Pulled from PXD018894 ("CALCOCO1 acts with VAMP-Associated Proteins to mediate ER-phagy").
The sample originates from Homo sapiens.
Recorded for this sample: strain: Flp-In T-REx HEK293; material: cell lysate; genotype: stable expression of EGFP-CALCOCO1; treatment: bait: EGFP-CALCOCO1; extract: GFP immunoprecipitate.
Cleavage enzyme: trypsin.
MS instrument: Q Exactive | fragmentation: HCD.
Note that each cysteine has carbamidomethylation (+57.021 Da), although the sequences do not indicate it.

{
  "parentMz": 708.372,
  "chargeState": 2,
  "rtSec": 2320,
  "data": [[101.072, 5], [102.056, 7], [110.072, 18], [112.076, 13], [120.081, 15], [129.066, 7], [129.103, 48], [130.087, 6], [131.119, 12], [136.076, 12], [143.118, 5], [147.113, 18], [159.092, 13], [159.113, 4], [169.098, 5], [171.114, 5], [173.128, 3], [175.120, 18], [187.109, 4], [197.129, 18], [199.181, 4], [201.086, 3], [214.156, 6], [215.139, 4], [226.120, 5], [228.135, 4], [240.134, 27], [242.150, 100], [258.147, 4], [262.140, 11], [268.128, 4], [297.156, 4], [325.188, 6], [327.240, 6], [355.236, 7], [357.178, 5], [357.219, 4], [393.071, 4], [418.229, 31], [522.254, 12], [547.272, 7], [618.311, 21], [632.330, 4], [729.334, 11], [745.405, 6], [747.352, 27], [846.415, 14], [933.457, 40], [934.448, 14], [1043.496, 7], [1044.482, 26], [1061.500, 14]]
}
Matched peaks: 242.15 [b(3)], 129.10 [y(1)-H2O], 933.46 [y(8)], 418.23 [y(3)], 747.35 [y(6)], 1044.48 [y(9)-NH3], 618.31 [y(5)], 147.11 [y(1)], 1061.50 [y(9)], 846.42 [y(7)], 522.25 [y(9)-H2O 2+], 729.33 [y(6)-H2O], 262.14 [y(2)], 129.07 [b(2)], 102.06 [imm(E)], 547.27 [y(4)], 1043.50 [y(9)-H2O], 355.24 [b(4)], 327.24 [a(4)], 130.09 [y(1)-NH3], 214.16 [a(3)], 143.12 [GL-CO internal], 101.07 [a(2)], 171.11 [GL internal], 357.18 [AEK[+27.9949] internal], 169.10 [SV-H2O internal], 187.11 [SV internal], 159.11 [SV-CO internal], 201.09 [EA internal]
Likeliest peptide: AGLLQSVEAEK[+27.9949]DK
ID confidence: probable, 90%
Calculated mass: 1414.7304 Da | Matched intensity: 68% | Backbone bonds with an ion: 11 of 12 | Taxon: Homo sapiens | Observed mass: 1414.729 Da | Order not fixed by the main ion series: A1-G2